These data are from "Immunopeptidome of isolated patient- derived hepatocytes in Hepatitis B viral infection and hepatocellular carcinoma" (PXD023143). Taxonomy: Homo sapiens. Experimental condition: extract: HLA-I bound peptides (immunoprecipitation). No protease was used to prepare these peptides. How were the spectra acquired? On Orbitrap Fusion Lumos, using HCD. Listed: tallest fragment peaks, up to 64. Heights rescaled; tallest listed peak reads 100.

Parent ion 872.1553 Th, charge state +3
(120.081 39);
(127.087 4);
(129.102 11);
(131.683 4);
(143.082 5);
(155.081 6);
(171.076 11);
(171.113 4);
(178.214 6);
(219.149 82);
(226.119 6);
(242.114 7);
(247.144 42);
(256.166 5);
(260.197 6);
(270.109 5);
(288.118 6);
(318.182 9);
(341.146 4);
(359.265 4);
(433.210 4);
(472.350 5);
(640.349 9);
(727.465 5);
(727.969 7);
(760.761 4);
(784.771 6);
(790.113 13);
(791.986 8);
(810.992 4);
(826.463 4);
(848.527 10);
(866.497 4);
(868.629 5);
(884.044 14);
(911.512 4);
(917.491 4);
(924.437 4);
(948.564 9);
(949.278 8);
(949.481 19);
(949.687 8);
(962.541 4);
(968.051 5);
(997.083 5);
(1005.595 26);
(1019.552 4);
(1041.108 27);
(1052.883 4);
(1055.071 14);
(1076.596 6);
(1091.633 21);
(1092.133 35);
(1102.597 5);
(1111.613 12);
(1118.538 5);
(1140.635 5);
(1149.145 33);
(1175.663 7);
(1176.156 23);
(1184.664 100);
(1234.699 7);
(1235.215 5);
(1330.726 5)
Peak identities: F immonium (120.081) | y1-H2O (129.102) | int(AA) (143.082) | int(VA) (171.113) | a2 (219.149) | b2 (247.144) | y2 (260.197) | int(ADT-H2O) (270.109) | int(ADT) (288.118) | b3 (318.182) | y3 (359.265) | b4 (433.210) | y4 (472.350) | y13²⁺ (727.465) | y13²⁺ iso1 (727.969) | y22³⁺ (790.113) | y14²⁺ (791.986) | y15²⁺ (848.527) | y16²⁺ (884.044) | y17²⁺ (948.564) | y18-NH3²⁺ (997.083) | y18²⁺ (1005.595) | y19²⁺ (1041.108) | y20²⁺ (1091.633) | y20²⁺ iso1 (1092.133) | y21-NH3²⁺ (1140.635) | y21²⁺ (1149.145) | y22-H2O²⁺ (1175.663) | y22-NH3²⁺ (1176.156) | y22²⁺ (1184.664)
Rank 1: FVADTANEALEAAKRLNAKEIVLK (0.99)
Theoretical neutral mass: 2613.4490 Da
Error: -1.9 ppm
Intensity explained: 73%
Protein match: Succinate--CoA ligase [GDP-forming] subunit beta, mitochondrial (SUCLG2, Q96I99)
Position in protein: 60-83
Taxon: Homo sapiens
Neutral mass: 2613.444 Da